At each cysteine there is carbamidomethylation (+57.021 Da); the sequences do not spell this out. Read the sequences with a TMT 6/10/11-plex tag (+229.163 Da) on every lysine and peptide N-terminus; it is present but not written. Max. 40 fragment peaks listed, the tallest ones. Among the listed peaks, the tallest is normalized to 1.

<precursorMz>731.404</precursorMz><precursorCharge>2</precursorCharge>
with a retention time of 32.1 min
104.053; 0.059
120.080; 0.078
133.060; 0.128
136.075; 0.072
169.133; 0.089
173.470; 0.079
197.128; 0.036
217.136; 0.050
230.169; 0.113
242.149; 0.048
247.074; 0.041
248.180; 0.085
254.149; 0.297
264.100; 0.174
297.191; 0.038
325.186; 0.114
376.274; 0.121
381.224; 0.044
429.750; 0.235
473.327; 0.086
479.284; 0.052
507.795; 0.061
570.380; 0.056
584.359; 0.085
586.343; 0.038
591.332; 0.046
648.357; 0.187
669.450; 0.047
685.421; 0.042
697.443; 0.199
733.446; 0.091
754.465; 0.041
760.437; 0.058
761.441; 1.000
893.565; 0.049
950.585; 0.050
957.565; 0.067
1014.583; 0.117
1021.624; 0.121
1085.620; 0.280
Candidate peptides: {"M[+15.9949]TLGLPVGAIMN": "firm, 99%"}
Modifications: oxidation on M1
Matched intensity: 73%
Cleavages seen: 8 of 11
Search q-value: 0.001
Measured neutral mass: 1460.793 Da
Peptide ends: one end was not made by the enzyme
Order taken from the database: M1-L3, P6-V7
Ions assigned:
104.053; 0.059 = imm M
120.080; 0.078 = none
133.060; 0.128 = y1
136.075; 0.072 = none
169.133; 0.089 = PV-28 internal
173.470; 0.079 = none
197.128; 0.036 = PV internal
217.136; 0.050 = none
230.169; 0.113 = intact tag
242.149; 0.048 = GAI internal
247.074; 0.041 = y2-17
248.180; 0.085 = none
254.149; 0.297 = PVG internal
264.100; 0.174 = y2
297.191; 0.038 = none
325.186; 0.114 = PVGA internal
376.274; 0.121 = none
381.224; 0.044 = none
429.750; 0.235 = none
473.327; 0.086 = none
479.284; 0.052 = none
507.795; 0.061 = none
570.380; 0.056 = none
584.359; 0.085 = b4-64
586.343; 0.038 = none
591.332; 0.046 = b3
648.357; 0.187 = b4
669.450; 0.047 = none
685.421; 0.042 = none
697.443; 0.199 = b5-64
733.446; 0.091 = a5
754.465; 0.041 = none
760.437; 0.058 = none
761.441; 1.000 = b5
893.565; 0.049 = b7-64
950.585; 0.050 = b8-64
957.565; 0.067 = b7
1014.583; 0.117 = b8
1021.624; 0.121 = b9-64
1085.620; 0.280 = b9

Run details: The analysed material came from Thermochaetoides thermophila. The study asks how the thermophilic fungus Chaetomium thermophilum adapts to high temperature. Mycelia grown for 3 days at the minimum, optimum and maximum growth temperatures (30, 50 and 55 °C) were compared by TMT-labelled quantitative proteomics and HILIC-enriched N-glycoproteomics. The sample: strain: CGMCC 3.17990; material: mycelium; medium: CCM medium; time: 3 days growth; temperature: 30, 50 and 55 °C mixed in one TMT set; fraction: 1. Enzymatic digestion was performed using trypsin. Mass spectrometer: Q Exactive Plus. Fragmentation method: HCD.